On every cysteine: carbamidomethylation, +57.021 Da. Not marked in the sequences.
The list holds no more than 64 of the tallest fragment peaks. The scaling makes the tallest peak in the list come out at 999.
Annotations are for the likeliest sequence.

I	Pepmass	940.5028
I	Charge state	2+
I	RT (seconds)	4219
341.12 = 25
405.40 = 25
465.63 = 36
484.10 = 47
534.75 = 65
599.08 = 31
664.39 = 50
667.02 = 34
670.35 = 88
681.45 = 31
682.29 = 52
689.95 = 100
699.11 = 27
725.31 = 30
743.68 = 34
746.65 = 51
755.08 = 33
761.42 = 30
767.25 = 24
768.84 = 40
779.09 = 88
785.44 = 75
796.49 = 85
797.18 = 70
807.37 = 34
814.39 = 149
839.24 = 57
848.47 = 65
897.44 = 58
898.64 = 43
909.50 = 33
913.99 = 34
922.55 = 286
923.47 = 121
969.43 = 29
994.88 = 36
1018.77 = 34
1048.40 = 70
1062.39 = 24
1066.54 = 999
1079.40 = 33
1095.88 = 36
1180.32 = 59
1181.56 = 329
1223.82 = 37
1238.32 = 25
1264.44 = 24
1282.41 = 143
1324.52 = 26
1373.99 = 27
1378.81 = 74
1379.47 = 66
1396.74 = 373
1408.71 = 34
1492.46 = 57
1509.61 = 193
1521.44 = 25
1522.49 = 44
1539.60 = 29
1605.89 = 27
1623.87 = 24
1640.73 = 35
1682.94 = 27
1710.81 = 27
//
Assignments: 341.12 -> y3 +TSK(+6), 670.35 -> y6 +SEL, 785.44 -> y7 +D, 969.43 -> y9 +AL, 1066.54 -> y10 +P, 1181.56 -> y11 +D, 1396.74 -> y13 +NT, 1509.61 -> y14 +L, 848.47 -> y16(2+) +SV, 814.39 -> b8, 1640.73 -> b16, 689.95 -> y13-H2O(2+), 681.45 -> b7-H2O, 682.29 -> b7-NH3, 1408.71 -> b14-H2O, 1623.87 -> b16-NH3, 1710.81 -> b17-NH3, 796.49 -> b8-H2O or y15-NH3(2+)
Best hit: LASVLNTDPALDSELTSK(+6) [secure]
PTMs: a heavy SILAC label on K18 | Molecular formula: C74[13C]6H136N20O31 | Calculated monoisotopic mass: 1878.9882 Da | Precursor error: +1.5 ppm | Bonds covered: 10 of 17 | Observed mass: 1878.991 Da | Residues whose order the peaks leave open: L1-A2, S3-V4, N6-T7, A10-L11, S13-L15, S17-K18

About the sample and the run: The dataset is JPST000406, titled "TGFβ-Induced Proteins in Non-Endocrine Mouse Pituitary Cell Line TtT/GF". The material is from Mus musculus. Experimental condition: strain: TtT/GF; material: cultured cells; silac mix: vehicle (light) and SB431542 TGFβ receptor I inhibitor (heavy); fraction: fraction 2. Enzymatic digestion was performed using trypsin. Mass spectrometer used: LTQ Orbitrap. Expect fragment mass errors of up to 0.5 m/z.